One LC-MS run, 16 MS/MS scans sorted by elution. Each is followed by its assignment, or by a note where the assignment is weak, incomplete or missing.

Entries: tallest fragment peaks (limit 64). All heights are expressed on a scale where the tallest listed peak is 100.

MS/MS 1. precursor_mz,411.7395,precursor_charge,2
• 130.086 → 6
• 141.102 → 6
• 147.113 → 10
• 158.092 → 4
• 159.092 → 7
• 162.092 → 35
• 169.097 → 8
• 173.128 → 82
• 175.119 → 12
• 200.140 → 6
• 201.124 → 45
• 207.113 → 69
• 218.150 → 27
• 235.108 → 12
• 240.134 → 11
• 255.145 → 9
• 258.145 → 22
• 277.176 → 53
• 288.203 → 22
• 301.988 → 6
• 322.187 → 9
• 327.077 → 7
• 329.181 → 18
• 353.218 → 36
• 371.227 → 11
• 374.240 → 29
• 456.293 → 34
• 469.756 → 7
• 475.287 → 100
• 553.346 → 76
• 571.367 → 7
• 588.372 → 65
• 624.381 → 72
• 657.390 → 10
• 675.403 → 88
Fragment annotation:
130.086  y1-NH3
147.113  y1
200.140  y2-H2O
201.124  y2-NH3
207.113  a2
218.150  y2
235.108  b2
240.134  int TK(fo)-H2O
258.145  int TK(fo)
329.181  int TK(fo)A
353.218  int LTK(fo)-H2O
371.227  int LTK(fo)
374.240  y3
475.287  y4
588.372  y5
657.390  y6-H2O
675.403  y6
Assignment: FSLTK(fo)AK [90%]
Mods: formylation on K5 | Formula: C38H63N9O11 | Precursor error: -0.3 ppm | Organism: Mus musculus | Precursor neutral mass: 821.464 Da | Order taken from the database: none

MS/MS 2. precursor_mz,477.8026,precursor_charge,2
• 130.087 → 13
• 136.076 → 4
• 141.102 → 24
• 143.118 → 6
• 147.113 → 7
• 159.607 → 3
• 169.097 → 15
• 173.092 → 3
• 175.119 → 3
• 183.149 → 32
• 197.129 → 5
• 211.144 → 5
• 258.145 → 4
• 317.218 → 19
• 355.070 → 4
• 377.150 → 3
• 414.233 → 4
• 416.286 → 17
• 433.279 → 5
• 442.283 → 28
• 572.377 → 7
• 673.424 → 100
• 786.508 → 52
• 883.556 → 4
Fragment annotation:
130.087  y1-NH3
141.102  a2
147.113  y1
169.097  b2
183.149  int PI-CO
211.144  int PI
258.145  int TK(fo)
317.218  y3
414.233  int TK(fo)VG
416.286  y4
433.279  y8-H2O^2
442.283  y8^2
572.377  y5
673.424  y6
786.508  y7
883.556  y8
Assignment: APITK(fo)VGLK [90%]
Mods: formylation on K5 | Formula: C44H79N11O12 | Precursor error: -0.3 ppm | Organism: Mus musculus | Precursor neutral mass: 953.591 Da | Order taken from the database: G7-L8

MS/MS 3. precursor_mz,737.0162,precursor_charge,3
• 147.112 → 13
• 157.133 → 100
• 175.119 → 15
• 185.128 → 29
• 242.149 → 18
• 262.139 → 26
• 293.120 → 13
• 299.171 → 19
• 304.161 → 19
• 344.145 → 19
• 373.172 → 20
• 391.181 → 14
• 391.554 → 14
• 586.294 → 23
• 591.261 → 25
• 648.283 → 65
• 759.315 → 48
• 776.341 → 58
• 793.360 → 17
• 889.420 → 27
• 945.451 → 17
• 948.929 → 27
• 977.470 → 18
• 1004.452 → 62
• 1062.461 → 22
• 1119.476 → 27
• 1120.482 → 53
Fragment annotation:
147.112  y1
157.133  a2
185.128  b2
242.149  int LQ
262.139  y2
344.145  int LDD
373.172  y3-H2O
391.181  y3
648.283  y5
759.315  y6-NH3
776.341  y6
889.420  y7
948.929  y16^2
977.470  b9
1004.452  y8
1119.476  y9
Assignment: ALQEAHQQALDDLQAE(cam)EDK [70%]
Precursor neutral mass: 2208.027 Da

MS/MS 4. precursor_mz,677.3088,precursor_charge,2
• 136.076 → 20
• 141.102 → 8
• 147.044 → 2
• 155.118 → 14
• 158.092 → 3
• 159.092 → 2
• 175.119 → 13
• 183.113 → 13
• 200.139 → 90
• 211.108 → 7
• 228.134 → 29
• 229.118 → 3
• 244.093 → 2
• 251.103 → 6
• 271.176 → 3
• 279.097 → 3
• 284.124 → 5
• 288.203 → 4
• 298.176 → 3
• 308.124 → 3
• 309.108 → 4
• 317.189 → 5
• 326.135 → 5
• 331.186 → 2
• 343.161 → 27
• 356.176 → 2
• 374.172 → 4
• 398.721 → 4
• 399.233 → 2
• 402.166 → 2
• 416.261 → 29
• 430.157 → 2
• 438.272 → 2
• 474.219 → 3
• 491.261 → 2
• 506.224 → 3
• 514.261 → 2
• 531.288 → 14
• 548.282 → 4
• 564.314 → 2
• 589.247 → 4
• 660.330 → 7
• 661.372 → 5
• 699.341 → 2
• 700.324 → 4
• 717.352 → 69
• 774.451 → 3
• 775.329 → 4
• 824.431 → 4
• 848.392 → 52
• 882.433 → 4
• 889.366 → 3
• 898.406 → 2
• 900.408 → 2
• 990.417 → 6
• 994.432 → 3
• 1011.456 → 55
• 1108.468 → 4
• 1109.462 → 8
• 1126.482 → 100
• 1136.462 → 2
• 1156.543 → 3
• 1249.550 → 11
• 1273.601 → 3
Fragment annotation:
136.076  Imm-Y
158.092  y1-NH3
175.119  y1
200.139  a2
211.108  b2-NH3
228.134  b2
229.118  int ID
244.093  int DQ
251.103  int DY-CO
271.176  y2-NH3
279.097  int DY
288.203  y2
326.135  b3-NH3
343.161  b3
399.233  y3-NH3
416.261  y3
430.157  int GEDQ
506.224  b4
514.261  y4-NH3
531.288  y4
660.330  y5
699.341  y6-H2O
700.324  y6-NH3
717.352  y6
848.392  y7
994.432  y8-NH3
1011.456  y8
1108.468  y9-H2O
1109.462  y9-NH3
1126.482  y9
Assignment: NIDYMGEDQLR [99%]
Mods: none | Formula: C56H88N16O21S | Precursor error: -0.0 ppm | Organism: Mus musculus | Precursor neutral mass: 1352.603 Da | Cleavage: one end was not made by the enzyme | Order taken from the database: N1-I2

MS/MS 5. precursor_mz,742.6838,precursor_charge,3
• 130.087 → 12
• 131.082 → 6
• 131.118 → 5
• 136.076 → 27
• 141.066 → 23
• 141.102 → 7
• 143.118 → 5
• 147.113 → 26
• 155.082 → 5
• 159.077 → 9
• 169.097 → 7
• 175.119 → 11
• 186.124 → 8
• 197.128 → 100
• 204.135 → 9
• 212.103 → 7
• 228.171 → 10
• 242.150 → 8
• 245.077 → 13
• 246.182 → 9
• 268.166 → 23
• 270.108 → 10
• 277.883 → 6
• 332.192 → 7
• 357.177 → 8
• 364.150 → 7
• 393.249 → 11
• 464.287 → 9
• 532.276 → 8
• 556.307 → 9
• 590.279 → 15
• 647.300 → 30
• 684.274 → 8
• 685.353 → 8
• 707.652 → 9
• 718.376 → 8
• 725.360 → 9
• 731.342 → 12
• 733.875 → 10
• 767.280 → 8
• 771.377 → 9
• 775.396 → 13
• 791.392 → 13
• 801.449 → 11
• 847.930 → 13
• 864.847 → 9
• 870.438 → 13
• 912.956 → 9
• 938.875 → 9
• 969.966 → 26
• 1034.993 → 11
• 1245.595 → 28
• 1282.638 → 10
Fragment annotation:
130.087  y1-NH3
131.082  a2
136.076  Imm-Y
141.066  b2-H2O
147.113  y1
159.077  b2
270.108  b3-H2O
532.276  y4
647.300  y5
725.360  y12-NH3^2
733.875  y12^2
775.396  y6
791.392  y13^2
847.930  y14^2
969.966  y16^2
Assignment: GTEDELDKYSEALKDAQE(cam)K [55%]
Precursor neutral mass: 2225.030 Da

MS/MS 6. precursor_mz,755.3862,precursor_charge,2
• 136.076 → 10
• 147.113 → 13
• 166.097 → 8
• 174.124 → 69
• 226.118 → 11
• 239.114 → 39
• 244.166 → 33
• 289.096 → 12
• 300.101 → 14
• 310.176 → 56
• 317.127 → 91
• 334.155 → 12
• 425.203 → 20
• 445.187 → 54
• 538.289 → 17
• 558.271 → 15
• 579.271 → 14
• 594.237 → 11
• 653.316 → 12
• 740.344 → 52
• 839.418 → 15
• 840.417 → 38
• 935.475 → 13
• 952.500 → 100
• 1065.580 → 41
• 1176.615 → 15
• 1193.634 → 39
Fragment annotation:
136.076  Imm-Y
147.113  y1
289.096  int C(cam)Q
300.101  b2-NH3
310.176  y2
317.127  b2
425.203  y3
445.187  b3
538.289  y4
558.271  b4
653.316  y5
740.344  y6
839.418  y7
840.417  b7-NH3
935.475  y8-NH3
952.500  y8
1065.580  y9
1176.615  y10-NH3
1193.634  y10
Assignment: K(fo)C(cam)QILVSDIDYK [90%]
Mods: formylation on K1 and carbamidomethylation on C2 | Formula: C66H108N16O22S | Precursor error: +2.2 ppm | Organism: Mus musculus | Precursor neutral mass: 1508.758 Da | Order taken from the database: K1-C2

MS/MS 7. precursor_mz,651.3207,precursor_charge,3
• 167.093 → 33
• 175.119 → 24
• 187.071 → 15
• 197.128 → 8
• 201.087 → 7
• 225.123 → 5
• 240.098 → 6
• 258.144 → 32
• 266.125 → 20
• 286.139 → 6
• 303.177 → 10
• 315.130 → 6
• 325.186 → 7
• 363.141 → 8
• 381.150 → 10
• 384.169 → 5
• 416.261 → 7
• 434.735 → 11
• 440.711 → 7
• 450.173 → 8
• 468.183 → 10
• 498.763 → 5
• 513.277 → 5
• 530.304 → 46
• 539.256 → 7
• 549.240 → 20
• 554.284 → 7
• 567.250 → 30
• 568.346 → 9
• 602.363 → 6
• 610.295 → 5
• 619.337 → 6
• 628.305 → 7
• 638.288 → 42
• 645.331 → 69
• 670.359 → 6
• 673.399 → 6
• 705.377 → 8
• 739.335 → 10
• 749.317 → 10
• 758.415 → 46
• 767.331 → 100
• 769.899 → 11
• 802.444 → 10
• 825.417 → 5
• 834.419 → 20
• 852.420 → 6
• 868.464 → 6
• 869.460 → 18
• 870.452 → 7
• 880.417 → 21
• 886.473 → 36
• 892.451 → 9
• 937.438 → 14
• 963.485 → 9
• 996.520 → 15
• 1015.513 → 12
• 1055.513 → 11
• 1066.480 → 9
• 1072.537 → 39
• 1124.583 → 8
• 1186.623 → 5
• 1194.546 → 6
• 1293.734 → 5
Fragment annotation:
167.093  a1
175.119  y1
187.071  int AD
201.087  int AE
258.144  int SVA
266.125  b2
303.177  y2
315.130  int GEQ
363.141  b3-H2O
381.150  b3
384.169  b7^2
416.261  y3
434.735  y7-H2O^2
440.711  b8^2
450.173  b4-H2O
468.183  b4
513.277  y4-NH3
530.304  y4
539.256  a5
549.240  b5-H2O
567.250  b5
610.295  a6
628.305  y5-NH3
638.288  b6
645.331  y5
739.335  a7
749.317  b7-H2O
758.415  y6
767.331  b7
852.420  a8
868.464  y7-H2O
880.417  b8
886.473  y7
937.438  b9
1015.513  y8
1055.513  y9-NH3
1066.480  b10
1072.537  y9
1194.546  b11
Assignment: H(cam)ADSVAELGEQIDNLQR [55%] / (cam)-HADSVAELGEQIDNLQR [15%]
The peaks do not settle the modification site.
Precursor neutral mass: 1950.940 Da

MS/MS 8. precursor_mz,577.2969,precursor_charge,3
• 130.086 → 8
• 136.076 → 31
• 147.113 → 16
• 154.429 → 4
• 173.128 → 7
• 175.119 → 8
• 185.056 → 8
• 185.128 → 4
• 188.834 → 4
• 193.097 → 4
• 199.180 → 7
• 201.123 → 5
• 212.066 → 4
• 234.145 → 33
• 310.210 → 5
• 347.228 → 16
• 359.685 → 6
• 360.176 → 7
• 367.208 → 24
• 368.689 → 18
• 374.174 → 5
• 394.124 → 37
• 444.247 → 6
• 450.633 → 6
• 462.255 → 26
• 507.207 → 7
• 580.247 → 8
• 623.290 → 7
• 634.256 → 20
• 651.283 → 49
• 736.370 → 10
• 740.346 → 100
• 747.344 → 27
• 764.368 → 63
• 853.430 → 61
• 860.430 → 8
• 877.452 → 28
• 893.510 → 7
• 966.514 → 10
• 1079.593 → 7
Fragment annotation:
130.086  y1-NH3
136.076  Imm-Y
147.113  y1
173.128  int LS-CO
185.128  int AL
201.123  int LS
212.066  b2-H2O
234.145  y2
347.228  y3
374.174  b7-NH3^2
394.124  int YDD
444.247  y4-H2O
462.255  y4
507.207  int IYDD
580.247  b5
623.290  a6
634.256  b6-NH3
651.283  b6
736.370  a7
740.346  y6
747.344  b7-NH3
764.368  b7
853.430  y7
860.430  b8-NH3
877.452  b8
966.514  y8
1079.593  y9
Assignment: DNGK(fo)HALIIYDDLSK [70%] / (fo)-DNGKHALIIYDDLSK [15%]
The peaks do not settle the modification site.
Organism: Mus musculus | Precursor neutral mass: 1728.869 Da

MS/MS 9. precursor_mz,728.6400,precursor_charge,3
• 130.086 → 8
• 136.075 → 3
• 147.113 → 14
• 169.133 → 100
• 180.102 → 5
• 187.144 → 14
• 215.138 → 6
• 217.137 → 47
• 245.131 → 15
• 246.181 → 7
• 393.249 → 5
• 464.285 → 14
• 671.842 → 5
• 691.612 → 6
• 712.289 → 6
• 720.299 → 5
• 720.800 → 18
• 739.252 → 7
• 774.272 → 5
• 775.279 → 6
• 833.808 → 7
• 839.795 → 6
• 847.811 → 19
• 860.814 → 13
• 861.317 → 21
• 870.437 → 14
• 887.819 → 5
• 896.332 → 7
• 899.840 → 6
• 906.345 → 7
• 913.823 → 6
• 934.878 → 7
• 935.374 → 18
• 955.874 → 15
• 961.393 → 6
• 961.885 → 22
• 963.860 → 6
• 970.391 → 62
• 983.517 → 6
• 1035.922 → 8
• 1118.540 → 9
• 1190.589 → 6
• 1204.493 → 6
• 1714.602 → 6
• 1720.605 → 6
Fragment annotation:
130.086  y1-NH3
136.075  Imm-Y
147.113  y1
217.137  a2
245.131  b2
246.181  y2
393.249  y3
464.285  y4
870.437  y7
934.878  y16^2
961.393  y17-H2O^2
961.885  y17-NH3^2
970.391  y17^2
983.517  y8
1035.922  y18^2
1720.605  b15
Assignment: LMAGQEDSNGC(cam)INYEAFVK + a calcium ion in place of two protons (+37.947 Da) (site open) [90%]
Organism: Mus musculus | Precursor neutral mass: 2182.898 Da

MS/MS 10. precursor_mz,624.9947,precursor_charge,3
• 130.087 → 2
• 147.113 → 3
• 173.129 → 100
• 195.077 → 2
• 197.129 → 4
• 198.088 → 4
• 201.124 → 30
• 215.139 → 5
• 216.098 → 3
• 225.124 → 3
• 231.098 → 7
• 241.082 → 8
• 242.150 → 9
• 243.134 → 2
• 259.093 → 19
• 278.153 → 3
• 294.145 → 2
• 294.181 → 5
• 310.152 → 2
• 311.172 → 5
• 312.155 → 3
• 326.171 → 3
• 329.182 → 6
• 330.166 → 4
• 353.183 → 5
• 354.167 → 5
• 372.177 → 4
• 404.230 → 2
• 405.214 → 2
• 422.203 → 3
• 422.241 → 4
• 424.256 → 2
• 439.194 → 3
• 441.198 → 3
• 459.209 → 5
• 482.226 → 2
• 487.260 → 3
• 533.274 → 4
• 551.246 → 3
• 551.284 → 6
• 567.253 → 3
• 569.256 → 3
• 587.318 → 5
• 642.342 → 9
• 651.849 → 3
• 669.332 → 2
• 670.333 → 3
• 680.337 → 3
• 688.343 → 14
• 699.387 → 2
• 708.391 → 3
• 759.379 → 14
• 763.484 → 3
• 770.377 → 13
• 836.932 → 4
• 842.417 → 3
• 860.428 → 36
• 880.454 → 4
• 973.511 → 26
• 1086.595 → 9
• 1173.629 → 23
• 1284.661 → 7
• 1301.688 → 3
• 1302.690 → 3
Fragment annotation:
130.087  y1-NH3
147.113  y1
173.129  a2
197.129  int IT-H2O
198.088  int QS-H2O
201.124  b2
215.139  int IT
216.098  int QS
225.124  int IE-H2O
231.098  int EE-CO
241.082  int EE-H2O
242.150  int IQ
243.134  int IE
259.093  int EE
294.181  y2
310.152  int TAH
311.172  int IQS-H2O
312.155  b3-H2O
329.182  int IQS
330.166  b3
354.167  int IEE-H2O
372.177  int IEE
404.230  y3-H2O
405.214  y3-NH3
422.203  y7-NH3^2
422.241  y3
439.194  int TAHE
441.198  b4-H2O
459.209  b4
487.260  y8^2
533.274  y4-H2O
551.284  y4
587.318  y10^2
642.342  y11-H2O^2
670.333  y5-H2O
688.343  y5
759.379  y6
836.932  y14^2
842.417  y7-H2O
860.428  y7
973.511  y8
1086.595  y9
1173.629  y10
1284.661  y11-NH3
1301.688  y11
1302.690  y11 M+1
Assignment: SIEEIQSLITAHEQFK [99%]
Mods: none | Formula: C83H133N21O28 | Precursor error: -0.3 ppm | Organism: Mus musculus | Precursor neutral mass: 1871.962 Da | Cleavage: one end was not made by the enzyme | Order taken from the database: S1-I2

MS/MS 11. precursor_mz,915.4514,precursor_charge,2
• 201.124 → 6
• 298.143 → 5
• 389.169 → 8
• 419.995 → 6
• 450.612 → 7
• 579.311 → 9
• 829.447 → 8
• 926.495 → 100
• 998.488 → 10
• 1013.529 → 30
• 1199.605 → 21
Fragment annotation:
389.169  b4
579.311  int PPLK(fo)D
829.447  y8
926.495  y9
1013.529  y10
1199.605  y11
Assignment: SSVDLEWSPPLK(fo)DGGSK [30%]
Precursor neutral mass: 1828.888 Da

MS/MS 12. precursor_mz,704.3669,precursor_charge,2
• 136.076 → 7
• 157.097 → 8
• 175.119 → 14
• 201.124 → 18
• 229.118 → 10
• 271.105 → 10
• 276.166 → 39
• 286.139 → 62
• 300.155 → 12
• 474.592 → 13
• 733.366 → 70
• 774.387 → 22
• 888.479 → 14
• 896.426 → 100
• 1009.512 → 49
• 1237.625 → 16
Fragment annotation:
136.076  Imm-Y
175.119  y1
201.124  int DL-CO
229.118  int DL
276.166  y2
286.139  b3
300.155  int ADL
733.366  y5
896.426  y6
1009.512  y7
1237.625  y9
Assignment: VADLLYWK(fo)DTR [90%]
Mods: formylation on K8 | Formula: C65H98N16O19 | Precursor error: -0.1 ppm | Organism: Mus musculus | Precursor neutral mass: 1406.719 Da | Order taken from the database: V1-A2, W7-D9

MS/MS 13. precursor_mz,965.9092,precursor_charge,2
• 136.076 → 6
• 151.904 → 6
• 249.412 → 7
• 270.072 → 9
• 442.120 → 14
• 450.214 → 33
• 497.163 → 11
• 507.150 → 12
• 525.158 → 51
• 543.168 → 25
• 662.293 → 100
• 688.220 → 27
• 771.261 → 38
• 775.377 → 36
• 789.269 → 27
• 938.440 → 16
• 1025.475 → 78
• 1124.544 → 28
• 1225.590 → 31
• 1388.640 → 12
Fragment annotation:
136.076  Imm-Y
270.072  b3
442.120  b5
450.214  y4
525.158  b6-H2O
543.168  b6
662.293  y6
688.220  b7-H2O
775.377  y7
789.269  b8-H2O
938.440  y8
1025.475  y9
1124.544  y10
1225.590  y11
1388.640  y12
Assignment: DN(-nh3)GDGTYTVSYLPDMSGR [70%]
Precursor neutral mass: 1929.804 Da

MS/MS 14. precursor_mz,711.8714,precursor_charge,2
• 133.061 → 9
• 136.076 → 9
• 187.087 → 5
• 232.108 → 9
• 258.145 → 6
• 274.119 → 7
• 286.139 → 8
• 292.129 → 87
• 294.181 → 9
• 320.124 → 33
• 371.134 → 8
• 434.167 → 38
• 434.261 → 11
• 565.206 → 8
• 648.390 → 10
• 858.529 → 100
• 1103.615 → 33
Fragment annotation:
292.129  a2
320.124  b2
434.167  b3
434.261  y4
565.206  b4
648.390  y6
858.529  y8
1103.615  y10
Assignment: (cam)-DFNMPLTISSLK [35%]
Precursor neutral mass: 1421.728 Da

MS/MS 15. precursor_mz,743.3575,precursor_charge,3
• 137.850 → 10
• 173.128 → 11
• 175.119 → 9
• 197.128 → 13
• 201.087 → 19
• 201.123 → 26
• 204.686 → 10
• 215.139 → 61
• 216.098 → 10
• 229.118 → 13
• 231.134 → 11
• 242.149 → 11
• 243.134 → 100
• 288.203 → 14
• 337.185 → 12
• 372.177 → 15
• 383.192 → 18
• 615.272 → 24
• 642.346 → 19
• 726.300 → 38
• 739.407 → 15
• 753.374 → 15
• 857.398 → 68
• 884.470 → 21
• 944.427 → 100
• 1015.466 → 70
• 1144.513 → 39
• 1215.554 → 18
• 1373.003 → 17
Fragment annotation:
173.128  int SL-CO
201.087  int EA
201.123  int SL
215.139  a2
216.098  int QS
242.149  int LQ
243.134  b2
372.177  int LEE
615.272  y5
642.346  b6
726.300  y6-H2O
857.398  y7
884.470  b8
944.427  y8
1015.466  y9
1144.513  y10
1215.554  y11
Assignment: LELQSALEEAEASLEH(ox)EEGK [25%]
Precursor neutral mass: 2227.051 Da

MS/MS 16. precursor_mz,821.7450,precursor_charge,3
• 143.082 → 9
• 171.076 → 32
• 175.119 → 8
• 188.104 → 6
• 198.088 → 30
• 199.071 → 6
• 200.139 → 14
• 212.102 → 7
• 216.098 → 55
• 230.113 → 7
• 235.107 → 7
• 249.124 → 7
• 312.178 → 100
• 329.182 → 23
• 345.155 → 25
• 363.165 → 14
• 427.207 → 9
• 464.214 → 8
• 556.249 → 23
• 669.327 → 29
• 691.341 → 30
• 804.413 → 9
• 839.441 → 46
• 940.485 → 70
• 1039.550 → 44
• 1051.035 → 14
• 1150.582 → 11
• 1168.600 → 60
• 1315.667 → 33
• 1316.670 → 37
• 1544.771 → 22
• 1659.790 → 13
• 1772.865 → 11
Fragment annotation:
175.119  y1
188.104  a2
198.088  b2-H2O
212.102  int TQ-H2O
216.098  b2
230.113  int TQ
235.107  int SF
249.124  int FT
312.178  y2
329.182  int TNI
345.155  b3-H2O
363.165  b3
427.207  y3
464.214  b4
556.249  y4
669.327  y5
691.341  b6
804.413  b7
839.441  y7
940.485  y8
1039.550  y9
1051.035  y18^2
1150.582  y10-H2O
1168.600  y10
1315.667  y11
1316.670  y11 M+1
1544.771  y13
1659.790  y14
1772.865  y15
Assignment: (cam)-ASFTNIIDTQFEVTGLLEDHR [75%]
Precursor neutral mass: 2462.213 Da

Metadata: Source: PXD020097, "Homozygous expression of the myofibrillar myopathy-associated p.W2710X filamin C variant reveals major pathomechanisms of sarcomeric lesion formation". Sample source (organism): Mus musculus. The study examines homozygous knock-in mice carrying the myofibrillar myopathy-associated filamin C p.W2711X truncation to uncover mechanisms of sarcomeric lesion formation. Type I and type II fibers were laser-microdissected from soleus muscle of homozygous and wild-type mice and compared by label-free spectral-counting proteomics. Peptides were generated by digestion with trypsin. Spectrometer: Q Exactive.